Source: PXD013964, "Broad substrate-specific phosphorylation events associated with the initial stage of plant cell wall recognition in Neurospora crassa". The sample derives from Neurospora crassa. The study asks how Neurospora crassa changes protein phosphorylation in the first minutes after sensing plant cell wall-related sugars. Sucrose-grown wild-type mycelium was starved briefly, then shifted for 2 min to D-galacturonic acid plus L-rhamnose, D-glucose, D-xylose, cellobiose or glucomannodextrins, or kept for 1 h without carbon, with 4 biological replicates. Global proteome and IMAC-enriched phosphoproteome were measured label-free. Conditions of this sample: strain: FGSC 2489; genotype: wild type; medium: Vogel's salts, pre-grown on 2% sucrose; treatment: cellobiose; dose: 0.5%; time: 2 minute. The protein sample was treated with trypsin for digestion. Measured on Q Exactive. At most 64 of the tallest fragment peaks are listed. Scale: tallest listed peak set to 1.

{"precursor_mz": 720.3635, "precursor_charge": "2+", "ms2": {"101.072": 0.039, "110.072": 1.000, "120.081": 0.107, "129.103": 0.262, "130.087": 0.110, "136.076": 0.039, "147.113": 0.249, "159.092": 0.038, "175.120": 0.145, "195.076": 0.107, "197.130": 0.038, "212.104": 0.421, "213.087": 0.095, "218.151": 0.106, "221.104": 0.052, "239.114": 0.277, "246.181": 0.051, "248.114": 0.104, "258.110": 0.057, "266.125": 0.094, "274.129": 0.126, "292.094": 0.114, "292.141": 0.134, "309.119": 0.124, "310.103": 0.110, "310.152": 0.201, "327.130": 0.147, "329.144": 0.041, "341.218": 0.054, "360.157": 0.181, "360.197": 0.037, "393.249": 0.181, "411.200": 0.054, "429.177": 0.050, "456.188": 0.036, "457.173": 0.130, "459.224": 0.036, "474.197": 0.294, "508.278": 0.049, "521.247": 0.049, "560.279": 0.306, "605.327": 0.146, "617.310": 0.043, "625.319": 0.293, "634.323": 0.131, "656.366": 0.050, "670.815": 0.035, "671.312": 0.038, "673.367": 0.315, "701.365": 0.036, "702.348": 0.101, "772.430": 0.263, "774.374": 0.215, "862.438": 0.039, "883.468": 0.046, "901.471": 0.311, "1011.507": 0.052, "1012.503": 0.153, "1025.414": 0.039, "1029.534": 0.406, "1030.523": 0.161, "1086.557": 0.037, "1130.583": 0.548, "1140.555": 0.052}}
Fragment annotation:
mz,ion
175.120,y1 +R
360.197,y3 +QG
560.279,y5 +GE[+14.0157]
673.367,y6 +L
772.430,y7 +V
901.471,y8 +E
1029.534,y9 +Q
1130.583,y10 +T
634.323,y11 2+ +H
310.152,b3 +ATH
411.200,b4 +T
883.468,y8-H2O
1012.503,y9-NH3
625.319,y11-H2O 2+
292.141,b3-H2O
521.247,b5-H2O
862.438,b8-H2O
221.104,int(TH-H2O)
239.114,int(TH)
258.110,int(QE)
329.144,int(GE[+14.0157]Q)
101.072,immonium Q
110.072,immonium H
Sequence: ATHTQEVLGE[+14.0157]QGR, probability 85% / something unlisted, probability 15%
PTMs: methylation on E10
Molecular formula: C59H98N20O22
Theoretical neutral mass: 1438.7165 Da
Precursor mass error: -2.8 ppm
Explained intensity: 52%
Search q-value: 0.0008
Protein's organism: Neurospora crassa
Observed mass: 1438.712 Da
Order taken from the database: A1-T2, G9-E10, Q11-G12